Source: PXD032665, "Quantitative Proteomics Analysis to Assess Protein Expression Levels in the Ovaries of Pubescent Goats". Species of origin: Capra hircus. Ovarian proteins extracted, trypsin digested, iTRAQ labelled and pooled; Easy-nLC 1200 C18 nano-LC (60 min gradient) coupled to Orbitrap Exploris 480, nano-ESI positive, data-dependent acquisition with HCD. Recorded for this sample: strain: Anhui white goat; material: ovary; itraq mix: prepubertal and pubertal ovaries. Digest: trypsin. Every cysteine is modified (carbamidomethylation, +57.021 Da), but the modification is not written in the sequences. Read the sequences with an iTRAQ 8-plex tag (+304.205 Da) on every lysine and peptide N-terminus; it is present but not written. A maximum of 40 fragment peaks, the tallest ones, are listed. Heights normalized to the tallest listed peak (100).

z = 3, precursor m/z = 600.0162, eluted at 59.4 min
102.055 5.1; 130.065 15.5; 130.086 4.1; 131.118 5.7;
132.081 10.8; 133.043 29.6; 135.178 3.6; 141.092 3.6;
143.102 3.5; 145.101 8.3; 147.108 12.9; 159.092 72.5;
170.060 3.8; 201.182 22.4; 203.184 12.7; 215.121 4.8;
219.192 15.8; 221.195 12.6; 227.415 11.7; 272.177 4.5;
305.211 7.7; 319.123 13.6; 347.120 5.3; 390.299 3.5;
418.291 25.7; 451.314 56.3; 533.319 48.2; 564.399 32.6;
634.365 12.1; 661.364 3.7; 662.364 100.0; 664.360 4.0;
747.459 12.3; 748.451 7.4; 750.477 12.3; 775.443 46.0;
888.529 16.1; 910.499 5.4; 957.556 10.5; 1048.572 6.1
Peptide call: LDEIICWLK
ID confidence: 0.99
Elemental formula: C69[13C]14H136N18[15N]2O21S
Mass error: -2.9 ppm
Cleavages seen: 8 of 8
Source protein: Utrophin (UTRN, A0A452DQU9)
Neutral mass: 1797.027 Da
Fragment assignments: 102.055 (imm. E); 133.043 (imm. C(cam)); 159.092 (imm. W); 305.211 (whole tag); 390.299 (a1+); 418.291 (b1+); 451.314 (y1+); 533.319 (b2+); 564.399 (y2+); 634.365 (a3+); 662.364 (b3+); 750.477 (y3+); 775.443 (b4+); 888.529 (b5+); 910.499 (y4+)